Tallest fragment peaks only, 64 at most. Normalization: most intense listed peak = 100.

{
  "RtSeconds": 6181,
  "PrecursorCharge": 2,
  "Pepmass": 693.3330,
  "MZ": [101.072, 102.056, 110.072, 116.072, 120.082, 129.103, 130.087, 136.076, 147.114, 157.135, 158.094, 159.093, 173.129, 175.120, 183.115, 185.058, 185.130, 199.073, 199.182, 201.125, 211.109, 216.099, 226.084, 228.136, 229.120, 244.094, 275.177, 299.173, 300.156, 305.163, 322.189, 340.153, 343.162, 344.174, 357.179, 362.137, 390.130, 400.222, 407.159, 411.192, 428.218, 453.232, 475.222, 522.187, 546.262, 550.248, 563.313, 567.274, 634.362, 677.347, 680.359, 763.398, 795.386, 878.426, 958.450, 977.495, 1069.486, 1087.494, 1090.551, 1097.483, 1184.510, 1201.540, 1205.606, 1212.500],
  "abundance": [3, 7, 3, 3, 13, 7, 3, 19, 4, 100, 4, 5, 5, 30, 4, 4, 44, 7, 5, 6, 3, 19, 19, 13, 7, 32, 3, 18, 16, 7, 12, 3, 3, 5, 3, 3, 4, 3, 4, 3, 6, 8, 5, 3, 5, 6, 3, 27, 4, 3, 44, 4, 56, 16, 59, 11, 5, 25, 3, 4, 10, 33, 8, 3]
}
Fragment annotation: [(175.12, "y1 +R"), (322.19, "y2 +F"), (453.23, "y3 +M"), (567.27, "y4 +N"), (680.36, "y5 +I"), (795.39, "y6 +D"), (958.45, "y7 +Y"), (1087.49, "y8 +E"), (1201.54, "y9 +N"), (185.13, "b2 +AL"), (299.17, "b3 +N"), (428.22, "b4 +E"), (158.09, "y1-NH3"), (305.16, "y2-NH3"), (550.25, "y4-NH3"), (1069.49, "y8-H2O"), (1184.51, "y9-NH3"), (411.19, "b4-NH3"), (157.14, "a2"), (400.22, "a4"), (201.13, "internal DI-CO"), (216.10, "internal NE-CO"), (226.08, "internal NE-H2O"), (228.14, "internal LN"), (229.12, "internal DI"), (244.09, "internal NE"), (343.16, "internal DIN"), (357.18, "internal LNE"), (407.16, "internal NEY"), (522.19, "internal NEYD"), (102.06, "E immonium"), (120.08, "F immonium"), (136.08, "Y immonium")]
Rank 1: ALNEYDINMFR
Confidence: 0.99
Modifications: none
Formula: C61H92N16O19S
Theoretical neutral mass: 1384.6445 Da
Error: +5.0 ppm
Backbone bonds with an ion: 9 of 10
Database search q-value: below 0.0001
Source protein: Glycine cleavage system P protein (GCV2, A0A1D8PE97)
Protein positions: 441-451
Organism: Candida albicans
Observed mass: 1384.651 Da
Order not shown by the fragments: A1-L2

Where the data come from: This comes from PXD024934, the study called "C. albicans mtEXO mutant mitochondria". The sample under study is from Candida albicans. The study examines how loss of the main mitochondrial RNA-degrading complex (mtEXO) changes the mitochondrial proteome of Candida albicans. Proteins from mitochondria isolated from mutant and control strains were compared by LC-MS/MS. Sample conditions: material: isolated mitochondria; extract: FASP trypsin digest. The peptides result from digestion with trypsin. For these measurements the instrument was LTQ Orbitrap Elite and fragmentation was done by HCD.